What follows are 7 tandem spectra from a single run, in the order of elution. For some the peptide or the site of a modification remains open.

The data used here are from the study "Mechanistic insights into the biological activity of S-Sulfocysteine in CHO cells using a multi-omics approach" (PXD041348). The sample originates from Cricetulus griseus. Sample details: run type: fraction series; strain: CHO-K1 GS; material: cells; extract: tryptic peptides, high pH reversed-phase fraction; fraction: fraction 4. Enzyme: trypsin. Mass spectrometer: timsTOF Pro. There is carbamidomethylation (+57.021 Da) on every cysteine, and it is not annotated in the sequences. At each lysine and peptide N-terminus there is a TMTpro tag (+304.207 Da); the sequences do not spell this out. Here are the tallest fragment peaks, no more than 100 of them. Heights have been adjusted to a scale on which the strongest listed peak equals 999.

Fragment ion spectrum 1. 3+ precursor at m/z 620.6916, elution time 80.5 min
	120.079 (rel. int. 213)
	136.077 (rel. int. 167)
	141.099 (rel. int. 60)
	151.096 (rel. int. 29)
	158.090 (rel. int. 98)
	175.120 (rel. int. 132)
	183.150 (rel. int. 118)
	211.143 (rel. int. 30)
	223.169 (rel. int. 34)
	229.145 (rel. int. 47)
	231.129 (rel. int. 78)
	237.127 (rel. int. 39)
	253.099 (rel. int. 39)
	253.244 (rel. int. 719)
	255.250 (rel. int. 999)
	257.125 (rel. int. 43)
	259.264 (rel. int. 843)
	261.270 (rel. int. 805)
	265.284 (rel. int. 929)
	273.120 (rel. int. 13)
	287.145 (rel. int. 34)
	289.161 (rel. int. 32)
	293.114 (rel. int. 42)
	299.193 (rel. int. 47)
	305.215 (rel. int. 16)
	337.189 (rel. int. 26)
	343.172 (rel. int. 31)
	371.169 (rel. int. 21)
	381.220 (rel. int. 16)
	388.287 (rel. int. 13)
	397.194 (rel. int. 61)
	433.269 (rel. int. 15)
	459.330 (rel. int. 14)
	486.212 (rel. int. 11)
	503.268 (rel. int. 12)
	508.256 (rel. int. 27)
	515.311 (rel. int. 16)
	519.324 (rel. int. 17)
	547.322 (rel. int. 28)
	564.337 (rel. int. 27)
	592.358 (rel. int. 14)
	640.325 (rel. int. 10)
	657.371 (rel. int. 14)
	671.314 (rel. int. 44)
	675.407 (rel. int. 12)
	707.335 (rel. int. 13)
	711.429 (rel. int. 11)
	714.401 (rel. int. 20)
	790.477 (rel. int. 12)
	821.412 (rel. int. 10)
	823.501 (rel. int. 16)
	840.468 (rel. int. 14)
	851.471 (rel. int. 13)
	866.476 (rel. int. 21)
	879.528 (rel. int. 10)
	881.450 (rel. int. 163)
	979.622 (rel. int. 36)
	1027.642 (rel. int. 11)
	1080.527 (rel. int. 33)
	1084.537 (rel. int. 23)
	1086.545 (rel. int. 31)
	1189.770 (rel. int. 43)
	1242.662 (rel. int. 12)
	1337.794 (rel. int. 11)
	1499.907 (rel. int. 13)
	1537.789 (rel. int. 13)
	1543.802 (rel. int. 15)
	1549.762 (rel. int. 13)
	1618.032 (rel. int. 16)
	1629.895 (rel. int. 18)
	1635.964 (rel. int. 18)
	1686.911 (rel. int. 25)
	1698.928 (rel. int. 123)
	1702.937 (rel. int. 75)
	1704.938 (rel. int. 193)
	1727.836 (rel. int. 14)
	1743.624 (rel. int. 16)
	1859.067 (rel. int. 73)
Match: QNKPLYFADR (90%)
Mass error: -1.1 ppm; Share of listed intensity explained: 15%; Bonds covered: 7 of 9; From protein: Annexin (Anxa2, A0A8C2QG32)
Ion assignments: 120.079 F immonium; 136.077 Y immonium; 158.090 y1-NH3+; 175.120 y1+; 273.120 y2-NH3+; 305.215 cleaved tag; 343.172 y3-H2O+; 433.269 b1+; 508.256 y4+; 519.324 a2+; 547.322 b2+; 657.371 y8++; 671.314 y5+; 714.401 y9++; 881.450 y7+; 979.622 b3+; 1189.770 b5+; 1499.907 b7+

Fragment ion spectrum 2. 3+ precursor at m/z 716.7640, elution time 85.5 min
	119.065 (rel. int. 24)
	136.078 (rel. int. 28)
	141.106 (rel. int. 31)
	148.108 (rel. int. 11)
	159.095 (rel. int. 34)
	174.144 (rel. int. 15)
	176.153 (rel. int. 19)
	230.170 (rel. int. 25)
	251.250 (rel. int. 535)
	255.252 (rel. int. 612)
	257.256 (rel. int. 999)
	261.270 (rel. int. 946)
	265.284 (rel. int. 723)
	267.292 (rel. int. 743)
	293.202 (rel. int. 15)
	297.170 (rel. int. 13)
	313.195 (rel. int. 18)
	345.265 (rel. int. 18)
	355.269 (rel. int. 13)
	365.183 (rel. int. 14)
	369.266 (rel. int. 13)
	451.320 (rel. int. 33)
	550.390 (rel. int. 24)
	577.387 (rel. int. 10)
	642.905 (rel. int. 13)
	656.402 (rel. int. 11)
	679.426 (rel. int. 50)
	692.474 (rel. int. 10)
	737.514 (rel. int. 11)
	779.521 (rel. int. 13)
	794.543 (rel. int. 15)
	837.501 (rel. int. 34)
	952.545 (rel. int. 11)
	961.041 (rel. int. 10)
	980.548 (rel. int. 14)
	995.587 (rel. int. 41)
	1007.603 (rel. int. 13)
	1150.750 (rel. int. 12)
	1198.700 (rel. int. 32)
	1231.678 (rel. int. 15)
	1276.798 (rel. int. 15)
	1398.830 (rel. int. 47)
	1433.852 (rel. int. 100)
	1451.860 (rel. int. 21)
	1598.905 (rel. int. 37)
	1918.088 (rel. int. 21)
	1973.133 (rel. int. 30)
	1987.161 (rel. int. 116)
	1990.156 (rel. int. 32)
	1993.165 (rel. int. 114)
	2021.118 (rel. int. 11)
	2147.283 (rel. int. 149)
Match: KGPSYGLSAEVK (90%)
Mass error: -3.3 ppm; Share of listed intensity explained: 6%; Bonds covered: 9 of 11; From protein: Calponin (Cnn3, A0A3L7IED2)
Ion assignments: 136.078 Y immonium; 369.266 b1++; 451.320 y1+; 550.390 y2+; 656.402 b7++; 679.426 y3+; 737.514 b1+; 794.543 b2+; 837.501 y5+; 1007.603 y7+; 1198.700 b6+; 1398.830 b8+; 1451.860 b9-H2O+; 1598.905 b10+

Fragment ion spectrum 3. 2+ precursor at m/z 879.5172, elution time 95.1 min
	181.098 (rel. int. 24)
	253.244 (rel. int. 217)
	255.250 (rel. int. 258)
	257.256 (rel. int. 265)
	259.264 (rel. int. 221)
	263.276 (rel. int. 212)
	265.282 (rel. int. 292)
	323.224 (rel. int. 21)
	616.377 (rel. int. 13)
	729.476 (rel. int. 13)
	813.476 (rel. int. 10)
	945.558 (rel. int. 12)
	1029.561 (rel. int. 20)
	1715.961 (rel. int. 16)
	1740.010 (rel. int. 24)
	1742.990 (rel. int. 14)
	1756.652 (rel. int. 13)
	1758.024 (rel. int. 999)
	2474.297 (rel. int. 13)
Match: PTIISESFQK (60%); alternatively other (40%)
Ion assignments: 729.476 b4+; 813.476 y4+; 945.558 b6+; 1029.561 y6+; 1758.024 p+

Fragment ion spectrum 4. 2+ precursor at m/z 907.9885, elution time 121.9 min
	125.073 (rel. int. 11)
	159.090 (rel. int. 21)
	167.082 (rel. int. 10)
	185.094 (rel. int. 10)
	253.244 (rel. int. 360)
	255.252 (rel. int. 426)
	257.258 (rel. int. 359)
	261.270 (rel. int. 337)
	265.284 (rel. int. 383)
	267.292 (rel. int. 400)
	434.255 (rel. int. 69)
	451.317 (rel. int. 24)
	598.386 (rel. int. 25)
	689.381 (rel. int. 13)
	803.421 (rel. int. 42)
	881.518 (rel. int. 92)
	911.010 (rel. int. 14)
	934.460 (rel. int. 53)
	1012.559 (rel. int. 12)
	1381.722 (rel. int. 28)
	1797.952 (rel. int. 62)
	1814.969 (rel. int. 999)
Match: EPSANMPWFK (90%)
Mass error: -3.2 ppm; Share of listed intensity explained: 37%; Bonds covered: 6 of 9
Ion assignments: 159.090 W immonium; 434.255 b1+; 451.317 y1+; 598.386 y2+; 689.381 b4+; 803.421 b5+; 881.518 y4+; 934.460 b6+; 1012.559 y5+; 1381.722 y9+; 1814.969 p+

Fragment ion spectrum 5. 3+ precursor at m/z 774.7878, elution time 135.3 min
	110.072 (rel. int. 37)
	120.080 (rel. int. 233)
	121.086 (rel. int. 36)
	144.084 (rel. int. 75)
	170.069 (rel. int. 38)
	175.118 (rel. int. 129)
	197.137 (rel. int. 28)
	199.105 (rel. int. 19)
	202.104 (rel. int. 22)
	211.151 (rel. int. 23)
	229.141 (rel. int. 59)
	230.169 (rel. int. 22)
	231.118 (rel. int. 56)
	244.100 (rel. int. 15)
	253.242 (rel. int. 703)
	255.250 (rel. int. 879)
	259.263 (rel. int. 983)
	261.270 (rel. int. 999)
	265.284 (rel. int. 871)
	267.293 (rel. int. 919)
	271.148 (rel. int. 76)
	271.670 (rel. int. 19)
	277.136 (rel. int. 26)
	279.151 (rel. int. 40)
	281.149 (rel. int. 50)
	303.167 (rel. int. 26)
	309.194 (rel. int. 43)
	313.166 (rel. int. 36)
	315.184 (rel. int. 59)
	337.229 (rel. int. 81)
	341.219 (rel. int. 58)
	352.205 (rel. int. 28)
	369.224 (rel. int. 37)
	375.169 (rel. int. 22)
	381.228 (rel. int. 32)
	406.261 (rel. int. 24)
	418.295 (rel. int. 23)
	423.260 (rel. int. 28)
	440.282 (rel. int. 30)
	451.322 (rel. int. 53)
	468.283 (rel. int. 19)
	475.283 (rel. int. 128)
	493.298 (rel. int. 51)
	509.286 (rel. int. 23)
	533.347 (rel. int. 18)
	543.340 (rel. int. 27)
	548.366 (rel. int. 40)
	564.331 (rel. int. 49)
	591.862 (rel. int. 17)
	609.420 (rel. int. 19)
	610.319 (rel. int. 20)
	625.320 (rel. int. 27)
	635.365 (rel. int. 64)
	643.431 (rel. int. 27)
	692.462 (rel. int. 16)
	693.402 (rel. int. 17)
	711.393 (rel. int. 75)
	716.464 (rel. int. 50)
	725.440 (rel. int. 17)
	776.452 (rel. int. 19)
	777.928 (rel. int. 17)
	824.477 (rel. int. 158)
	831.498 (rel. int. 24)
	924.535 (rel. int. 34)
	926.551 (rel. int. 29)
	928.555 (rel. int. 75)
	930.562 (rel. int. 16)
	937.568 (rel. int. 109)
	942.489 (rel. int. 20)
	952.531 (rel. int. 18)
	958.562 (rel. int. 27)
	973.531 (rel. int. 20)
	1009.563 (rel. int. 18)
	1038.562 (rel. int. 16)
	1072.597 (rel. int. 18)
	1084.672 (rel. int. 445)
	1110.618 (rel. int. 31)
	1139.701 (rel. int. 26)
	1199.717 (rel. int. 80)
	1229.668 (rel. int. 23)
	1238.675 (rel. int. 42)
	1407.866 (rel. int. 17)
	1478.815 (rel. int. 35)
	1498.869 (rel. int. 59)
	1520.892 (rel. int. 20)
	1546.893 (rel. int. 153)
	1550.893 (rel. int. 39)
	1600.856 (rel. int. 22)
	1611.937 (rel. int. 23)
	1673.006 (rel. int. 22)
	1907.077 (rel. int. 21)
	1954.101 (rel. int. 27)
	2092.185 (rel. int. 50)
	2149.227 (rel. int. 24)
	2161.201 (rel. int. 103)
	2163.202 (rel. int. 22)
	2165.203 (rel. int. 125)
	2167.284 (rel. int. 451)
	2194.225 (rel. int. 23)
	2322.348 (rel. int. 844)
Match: TSAFLLWDPSKVPPR (99%)
Mass error: +1.0 ppm; Share of listed intensity explained: 23%; Bonds covered: 10 of 14; From protein: Flavin reductase (NADPH) (Blvrb, A0A9J7JXS9)
Ion assignments: 120.080 F immonium; 175.118 y1+; 369.224 y3+; 406.261 b1+; 475.283 b2-H2O+; 493.298 b2+; 564.331 b3+; 693.402 y9++; 711.393 b4+; 824.477 b5+; 937.568 b6+; 1084.672 y7+; 1199.717 y8+; 1238.675 b8+; 1498.869 y10+; 1611.937 y11+; 1954.101 b12+; 2322.348 p+

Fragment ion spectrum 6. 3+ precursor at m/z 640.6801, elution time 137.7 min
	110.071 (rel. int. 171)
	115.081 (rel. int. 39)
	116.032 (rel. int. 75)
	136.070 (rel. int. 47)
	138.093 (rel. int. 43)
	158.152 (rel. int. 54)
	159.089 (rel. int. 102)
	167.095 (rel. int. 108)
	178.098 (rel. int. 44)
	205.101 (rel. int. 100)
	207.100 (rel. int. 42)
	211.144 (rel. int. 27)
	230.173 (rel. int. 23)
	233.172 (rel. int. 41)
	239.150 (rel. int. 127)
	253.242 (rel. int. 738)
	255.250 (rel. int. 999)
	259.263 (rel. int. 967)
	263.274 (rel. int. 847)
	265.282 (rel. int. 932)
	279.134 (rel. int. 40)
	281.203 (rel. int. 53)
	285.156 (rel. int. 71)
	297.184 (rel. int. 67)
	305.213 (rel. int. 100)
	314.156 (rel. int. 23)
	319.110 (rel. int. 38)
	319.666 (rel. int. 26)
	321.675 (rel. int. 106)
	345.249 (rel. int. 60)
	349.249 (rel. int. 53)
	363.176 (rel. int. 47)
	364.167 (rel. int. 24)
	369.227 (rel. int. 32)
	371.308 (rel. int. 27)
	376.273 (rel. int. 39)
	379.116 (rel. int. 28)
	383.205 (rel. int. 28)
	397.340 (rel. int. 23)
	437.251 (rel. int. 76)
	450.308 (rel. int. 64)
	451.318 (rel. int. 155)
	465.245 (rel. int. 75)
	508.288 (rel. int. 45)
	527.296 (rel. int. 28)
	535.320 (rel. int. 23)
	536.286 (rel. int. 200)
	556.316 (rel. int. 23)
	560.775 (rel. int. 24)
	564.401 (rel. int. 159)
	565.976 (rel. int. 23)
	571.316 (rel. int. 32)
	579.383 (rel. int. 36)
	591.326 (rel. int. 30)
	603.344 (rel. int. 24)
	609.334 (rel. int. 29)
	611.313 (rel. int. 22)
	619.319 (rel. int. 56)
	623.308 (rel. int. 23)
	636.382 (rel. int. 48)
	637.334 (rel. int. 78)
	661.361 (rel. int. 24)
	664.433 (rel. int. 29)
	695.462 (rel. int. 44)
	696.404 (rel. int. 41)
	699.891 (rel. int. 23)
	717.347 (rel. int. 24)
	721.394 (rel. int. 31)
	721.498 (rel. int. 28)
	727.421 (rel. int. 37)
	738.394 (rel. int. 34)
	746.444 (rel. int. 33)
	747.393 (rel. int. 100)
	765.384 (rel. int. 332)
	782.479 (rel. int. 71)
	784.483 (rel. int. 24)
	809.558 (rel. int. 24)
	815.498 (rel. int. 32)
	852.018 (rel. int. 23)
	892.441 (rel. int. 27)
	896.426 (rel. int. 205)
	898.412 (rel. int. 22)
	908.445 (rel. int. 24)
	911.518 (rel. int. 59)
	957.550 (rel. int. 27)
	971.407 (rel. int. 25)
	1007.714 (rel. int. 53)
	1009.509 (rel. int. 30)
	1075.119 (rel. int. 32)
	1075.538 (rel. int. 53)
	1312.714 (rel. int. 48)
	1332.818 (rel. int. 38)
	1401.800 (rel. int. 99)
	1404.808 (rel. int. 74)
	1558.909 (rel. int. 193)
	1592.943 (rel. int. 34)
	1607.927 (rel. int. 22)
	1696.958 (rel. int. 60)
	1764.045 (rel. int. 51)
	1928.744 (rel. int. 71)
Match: CATQMLESMIK (99%)
Mass error: +0.5 ppm; Share of listed intensity explained: 17%; Bonds covered: 9 of 10
Ion assignments: 305.213 cleaved tag; 437.251 a1+; 451.318 y1+; 465.245 b1+; 508.288 a2+; 536.286 b2+; 564.401 y2+; 609.334 a3+; 619.319 b3-H2O+; 637.334 b3+; 765.384 b4+; 782.479 y4+; 896.426 b5+; 911.518 y5+; 1009.509 b6+

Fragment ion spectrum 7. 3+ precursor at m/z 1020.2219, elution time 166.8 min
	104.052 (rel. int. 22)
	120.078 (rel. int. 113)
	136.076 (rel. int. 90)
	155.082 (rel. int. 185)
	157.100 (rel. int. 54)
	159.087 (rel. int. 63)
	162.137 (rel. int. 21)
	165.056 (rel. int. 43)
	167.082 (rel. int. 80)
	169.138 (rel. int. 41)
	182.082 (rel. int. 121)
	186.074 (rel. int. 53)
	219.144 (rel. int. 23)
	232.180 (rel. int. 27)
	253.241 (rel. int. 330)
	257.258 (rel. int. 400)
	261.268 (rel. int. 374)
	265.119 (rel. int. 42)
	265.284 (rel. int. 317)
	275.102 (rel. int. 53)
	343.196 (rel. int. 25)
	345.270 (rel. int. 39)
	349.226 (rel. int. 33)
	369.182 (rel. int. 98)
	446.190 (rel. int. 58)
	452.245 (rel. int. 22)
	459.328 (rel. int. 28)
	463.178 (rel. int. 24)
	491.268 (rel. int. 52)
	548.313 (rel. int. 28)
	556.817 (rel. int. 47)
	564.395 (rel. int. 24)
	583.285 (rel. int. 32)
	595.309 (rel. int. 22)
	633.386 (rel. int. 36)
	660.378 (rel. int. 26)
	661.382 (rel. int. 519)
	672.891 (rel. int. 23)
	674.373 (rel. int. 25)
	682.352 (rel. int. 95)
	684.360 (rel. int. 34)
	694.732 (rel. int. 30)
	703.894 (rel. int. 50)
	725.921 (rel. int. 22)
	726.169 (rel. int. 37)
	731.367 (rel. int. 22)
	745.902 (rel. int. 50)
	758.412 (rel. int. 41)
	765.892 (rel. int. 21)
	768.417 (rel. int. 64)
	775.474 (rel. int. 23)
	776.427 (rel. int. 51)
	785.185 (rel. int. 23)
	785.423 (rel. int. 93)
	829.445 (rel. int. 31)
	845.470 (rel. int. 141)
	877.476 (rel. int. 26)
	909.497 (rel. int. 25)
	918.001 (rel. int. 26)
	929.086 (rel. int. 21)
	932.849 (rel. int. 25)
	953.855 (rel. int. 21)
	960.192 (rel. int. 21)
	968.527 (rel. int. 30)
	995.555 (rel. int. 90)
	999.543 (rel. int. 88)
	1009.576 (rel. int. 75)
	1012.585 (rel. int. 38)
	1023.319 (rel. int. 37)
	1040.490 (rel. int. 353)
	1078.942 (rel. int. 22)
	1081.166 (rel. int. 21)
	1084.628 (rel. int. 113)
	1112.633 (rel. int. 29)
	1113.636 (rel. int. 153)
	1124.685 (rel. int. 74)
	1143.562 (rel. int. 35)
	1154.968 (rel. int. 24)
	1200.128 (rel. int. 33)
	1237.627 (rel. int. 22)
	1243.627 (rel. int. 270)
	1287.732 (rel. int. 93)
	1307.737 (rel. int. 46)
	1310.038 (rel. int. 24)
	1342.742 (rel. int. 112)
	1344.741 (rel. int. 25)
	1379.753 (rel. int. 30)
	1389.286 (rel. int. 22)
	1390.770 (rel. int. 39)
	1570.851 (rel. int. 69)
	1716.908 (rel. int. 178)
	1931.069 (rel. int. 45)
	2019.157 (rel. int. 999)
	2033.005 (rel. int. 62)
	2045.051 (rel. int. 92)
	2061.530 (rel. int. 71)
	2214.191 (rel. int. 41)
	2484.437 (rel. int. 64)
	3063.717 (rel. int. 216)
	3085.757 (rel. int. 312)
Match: DQIPSPGLMVFPKPPSALEYTY (90%)
Mass error: +1.8 ppm; Share of listed intensity explained: 39%; Bonds covered: 10 of 21
Ion assignments: 104.052 M immonium; 120.078 F immonium; 136.076 Y immonium; 182.082 y1+; 265.119 y2-H2O+; 446.190 y3+; 491.268 int. LMVF; 595.309 int. PPSALE; 633.386 a3+; 661.382 b3+; 776.427 y11-H2O++; 785.423 y11++; 845.470 b5+; 999.543 b7+; 1040.490 y9+; 1084.628 a8+; 1112.633 b8+; 1342.742 b10+; 1379.753 b20-H2O++; 1716.908 y12+; 2019.157 b13+; 2214.191 y17+; 2484.437 b18+